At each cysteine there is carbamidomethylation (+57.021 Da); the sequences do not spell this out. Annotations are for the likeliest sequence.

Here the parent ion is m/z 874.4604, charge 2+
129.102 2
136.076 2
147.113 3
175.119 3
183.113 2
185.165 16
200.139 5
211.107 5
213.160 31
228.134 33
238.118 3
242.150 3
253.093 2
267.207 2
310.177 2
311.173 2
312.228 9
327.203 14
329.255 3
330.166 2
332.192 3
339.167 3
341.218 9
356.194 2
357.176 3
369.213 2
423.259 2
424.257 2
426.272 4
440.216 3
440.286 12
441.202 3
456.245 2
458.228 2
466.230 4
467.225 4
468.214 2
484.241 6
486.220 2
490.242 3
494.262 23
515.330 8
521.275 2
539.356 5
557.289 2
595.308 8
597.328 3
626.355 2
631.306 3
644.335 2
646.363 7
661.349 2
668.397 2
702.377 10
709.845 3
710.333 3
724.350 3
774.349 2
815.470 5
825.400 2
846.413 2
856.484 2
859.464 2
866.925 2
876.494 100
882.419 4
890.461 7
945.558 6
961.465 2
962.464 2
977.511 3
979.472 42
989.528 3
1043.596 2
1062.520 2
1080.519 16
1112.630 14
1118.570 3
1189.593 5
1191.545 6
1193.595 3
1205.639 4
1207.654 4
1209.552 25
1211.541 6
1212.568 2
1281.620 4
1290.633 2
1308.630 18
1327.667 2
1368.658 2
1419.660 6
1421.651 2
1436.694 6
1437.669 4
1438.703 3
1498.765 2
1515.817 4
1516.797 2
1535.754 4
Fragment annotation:
147.113	y1
310.177	y2
494.262	y4
595.308	y5
724.350	y6
825.400	y7
882.419	y8
979.472	y9
490.242	y9^2
1080.519	y10
1209.552	y11
1308.630	y12
1436.694	y13
1535.754	y14
213.160	b2
312.228	b3
440.286	b4
539.356	b5
668.397	b6
129.102	y1-H2O
961.465	y9-H2O
1191.545	y11-H2O
1419.660	y13-NH3
709.845	y13-H2O^2
710.333	y13-NH3^2
423.259	b4-NH3
185.165	a2
200.139	internal VQ-CO
228.134	internal VQ
327.203	internal VVQ
330.166	internal VET
339.167	internal QVE-H2O
357.176	internal QVE
426.272	internal VVQV
456.245	internal VQVE
458.228	internal QVET
486.220	internal PGTET
136.076	imm Y
962.464	y9-H2O 13C
Proposed peptide: IVVQVETPGTETPSYK (0.99)
Mods: none
Elemental formula: C78H126N18O27
Calculated monoisotopic mass: 1746.9040 Da
Precursor error: +1.3 ppm
Share of listed intensity explained: 52%
Measured neutral mass: 1746.906 Da
Order taken from the database: I1-V2, P13-S14

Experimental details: Biological source: Homo sapiens. Experimental condition: material: peripheral blood mononuclear cell nuclear extract; treatment: none (nuclear proteome); extract: nuclear extract, FASP digest; method: label-free, SAX fractionation; fraction: SAX pH 11. Fragmentation was carried out by HCD.